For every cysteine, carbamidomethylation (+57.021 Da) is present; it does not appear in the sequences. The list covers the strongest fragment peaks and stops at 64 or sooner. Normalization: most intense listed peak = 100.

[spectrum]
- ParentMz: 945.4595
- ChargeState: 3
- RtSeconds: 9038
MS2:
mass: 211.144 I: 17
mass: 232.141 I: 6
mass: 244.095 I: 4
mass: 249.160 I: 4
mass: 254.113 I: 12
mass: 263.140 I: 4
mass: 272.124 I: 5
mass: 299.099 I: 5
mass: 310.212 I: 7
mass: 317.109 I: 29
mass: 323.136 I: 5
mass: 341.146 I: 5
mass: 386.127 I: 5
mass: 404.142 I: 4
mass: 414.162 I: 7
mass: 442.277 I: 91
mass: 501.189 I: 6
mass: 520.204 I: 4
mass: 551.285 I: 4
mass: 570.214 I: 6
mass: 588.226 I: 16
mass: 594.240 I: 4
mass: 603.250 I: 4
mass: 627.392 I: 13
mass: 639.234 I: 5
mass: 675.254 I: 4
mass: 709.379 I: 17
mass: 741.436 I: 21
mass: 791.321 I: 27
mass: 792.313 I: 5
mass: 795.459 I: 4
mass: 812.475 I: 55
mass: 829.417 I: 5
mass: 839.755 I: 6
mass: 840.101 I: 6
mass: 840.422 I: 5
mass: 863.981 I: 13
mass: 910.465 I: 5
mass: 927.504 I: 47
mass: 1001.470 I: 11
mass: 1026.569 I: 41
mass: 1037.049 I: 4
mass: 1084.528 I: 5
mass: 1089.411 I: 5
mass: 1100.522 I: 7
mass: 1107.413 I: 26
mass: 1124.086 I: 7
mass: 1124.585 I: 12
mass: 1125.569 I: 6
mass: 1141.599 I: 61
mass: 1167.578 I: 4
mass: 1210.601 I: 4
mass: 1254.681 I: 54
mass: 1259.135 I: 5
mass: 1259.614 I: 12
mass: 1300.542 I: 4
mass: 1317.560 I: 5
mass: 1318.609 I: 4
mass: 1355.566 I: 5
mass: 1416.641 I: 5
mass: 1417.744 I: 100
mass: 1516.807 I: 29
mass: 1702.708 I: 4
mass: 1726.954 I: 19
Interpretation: GSGDPSSSSSSGNPLVYLDVDANGKPLGR picked at isotope +1
Confidence: strong
Mods: none
Formula: C118H189N35O46
Calculated monoisotopic mass: 2832.3526 Da
Explained intensity: 82%
Protein: Peptidyl-prolyl cis-trans isomerase F, mitochondrial (PPIF, P30405)
Taxon: Homo sapiens
Measured neutral mass: 2833.357 Da (M+1 peak)
Assignments: 1417.744 -> y13, 442.277 -> y4, 1141.599 -> y11, 812.475 -> y8, 1254.681 -> y12, 927.504 -> y9, 1026.569 -> y10, 1516.807 -> y14, 317.109 -> b4, 1107.413 -> b13, 741.436 -> y7, 1726.954 -> y16, 709.379 -> y13^2, 211.144 -> PL internal, 588.226 -> b7, 863.981 -> y16^2, 627.392 -> y6, 1124.585 -> y11-NH3, 254.113 -> PSS-H2O internal, 310.212 -> PLV internal, 414.162 -> b5, 232.141 -> y2, 570.214 -> b7-H2O, 501.189 -> b6, 1317.560 -> b15, 299.099 -> b4-H2O, 1259.135 -> y25^2, 910.465 -> y9-NH3, 1089.411 -> b13-H2O, 1416.641 -> b16, 272.124 -> PSS internal, 795.459 -> y8-NH3, 1210.601 -> y24^2, 1300.542 -> b15-NH3, 263.140 -> VY internal, 675.254 -> b8

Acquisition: Sample origin: Homo sapiens. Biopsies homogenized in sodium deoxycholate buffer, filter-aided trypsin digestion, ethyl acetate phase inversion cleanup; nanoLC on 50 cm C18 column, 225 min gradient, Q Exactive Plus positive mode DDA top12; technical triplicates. Sample details: material: colon mucosa biopsy; clinical group: rheumatoid arthritis, gastrointestinal healthy; method: label-free LC-MS/MS, Q Exactive Plus, positive DDA. Cleaved with trypsin. Fragmentation was done with HCD.